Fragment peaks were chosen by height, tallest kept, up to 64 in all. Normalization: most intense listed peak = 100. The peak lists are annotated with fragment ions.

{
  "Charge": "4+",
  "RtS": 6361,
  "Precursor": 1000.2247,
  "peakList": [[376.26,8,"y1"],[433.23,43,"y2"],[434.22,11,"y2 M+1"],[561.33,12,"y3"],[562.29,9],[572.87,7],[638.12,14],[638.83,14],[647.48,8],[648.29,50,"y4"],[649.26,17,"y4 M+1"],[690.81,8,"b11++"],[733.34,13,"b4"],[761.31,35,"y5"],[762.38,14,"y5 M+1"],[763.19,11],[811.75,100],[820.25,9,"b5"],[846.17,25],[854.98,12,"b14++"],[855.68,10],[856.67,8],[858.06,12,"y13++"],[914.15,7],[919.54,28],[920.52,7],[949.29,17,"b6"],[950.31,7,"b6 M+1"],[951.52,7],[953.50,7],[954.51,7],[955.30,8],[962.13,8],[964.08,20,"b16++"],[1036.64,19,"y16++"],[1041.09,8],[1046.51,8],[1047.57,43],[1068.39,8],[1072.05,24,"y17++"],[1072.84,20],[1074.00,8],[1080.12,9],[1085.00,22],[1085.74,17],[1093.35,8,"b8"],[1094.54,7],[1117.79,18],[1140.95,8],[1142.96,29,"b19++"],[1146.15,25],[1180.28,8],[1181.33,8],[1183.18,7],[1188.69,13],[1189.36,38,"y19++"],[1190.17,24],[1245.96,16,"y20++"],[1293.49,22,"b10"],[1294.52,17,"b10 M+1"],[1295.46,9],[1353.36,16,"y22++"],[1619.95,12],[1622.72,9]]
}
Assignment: [TMT6plex]-FQDLSEGSSISQLSFAEDIS[Phospho]ADEDDQILSQGK[TMT6plex]
Confidence: 90%
Close rivals: [TMT6plex]-FQDLSEGSSISQLS[Phospho]FAEDISADEDDQILSQGK[TMT6plex], probability 5%
Localization is not certain.
Modified residues: a TMT 6/10/11-plex tag on the N-terminus, phosphorylation on S20 and a TMT 6/10/11-plex tag on K32
Cleavages seen: 17 of 31
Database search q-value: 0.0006
Order taken from the database: F1-L4, G7-S8, S9-I10, E17-I19, S20-I27

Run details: organism=Homo sapiens. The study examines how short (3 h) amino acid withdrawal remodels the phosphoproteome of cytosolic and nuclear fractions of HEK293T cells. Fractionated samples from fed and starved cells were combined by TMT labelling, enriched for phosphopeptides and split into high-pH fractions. The digesting enzyme was trypsin. Precursors were fragmented using CID; instrument: Orbitrap Fusion Lumos. Fragment tolerance: 0.5 m/z.